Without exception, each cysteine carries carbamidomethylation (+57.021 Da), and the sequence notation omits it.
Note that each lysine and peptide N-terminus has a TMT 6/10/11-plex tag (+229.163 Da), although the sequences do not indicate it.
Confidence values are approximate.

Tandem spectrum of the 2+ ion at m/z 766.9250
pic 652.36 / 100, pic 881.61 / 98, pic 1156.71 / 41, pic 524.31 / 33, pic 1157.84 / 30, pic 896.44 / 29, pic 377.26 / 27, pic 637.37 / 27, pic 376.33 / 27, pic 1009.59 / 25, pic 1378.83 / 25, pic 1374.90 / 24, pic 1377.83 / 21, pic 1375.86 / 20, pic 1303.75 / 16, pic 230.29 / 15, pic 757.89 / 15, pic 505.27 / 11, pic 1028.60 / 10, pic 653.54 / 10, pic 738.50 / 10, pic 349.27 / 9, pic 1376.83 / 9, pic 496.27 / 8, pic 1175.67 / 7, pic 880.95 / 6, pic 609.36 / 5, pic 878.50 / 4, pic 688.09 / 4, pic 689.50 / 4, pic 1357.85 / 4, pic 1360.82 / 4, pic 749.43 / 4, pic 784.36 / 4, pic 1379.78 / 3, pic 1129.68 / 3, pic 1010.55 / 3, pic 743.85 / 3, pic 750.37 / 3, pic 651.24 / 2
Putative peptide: FFLEDFEK
Conf.: 0.99
Also possible: n/a
Monoisotopic mass: 1531.8328 Da | Error: +1.7 ppm | Intensity explained: 74% | Protein: Vacuolar proton pump subunit B (PAPYR_10012, A0ABQ8U8N5) | Position in protein: 200-207 | Species: Paratrimastix pyriformis
Fragment assignments: y1 at 376.33, y3 at 652.36, y5 at 896.44, y6 at 1009.59, y7 at 1156.71, b1 at 377.26, b2 at 524.31, b3 at 637.37, b5 at 881.61, b6 at 1028.60, y4-H2O at 749.43, y5-H2O at 878.50, a1 at 349.27, a3 at 609.36, a4 at 738.50, a7 at 1129.68, y2 or y6^2 at 505.27, prec-H2O^2 at 757.89, y3 13C at 653.54, y7 13C at 1157.84

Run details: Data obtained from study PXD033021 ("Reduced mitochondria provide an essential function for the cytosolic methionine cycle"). This sample is of Paratrimastix pyriformis origin. Conditions of this sample: material: cells; tmt channels: differential centrifugation subcellular fractions (LOPIT). The protease here was trypsin. For these measurements the instrument was Orbitrap Fusion and fragmentation was done by CID. Fragments were measured at unit resolution, so match them within 0.5 m/z.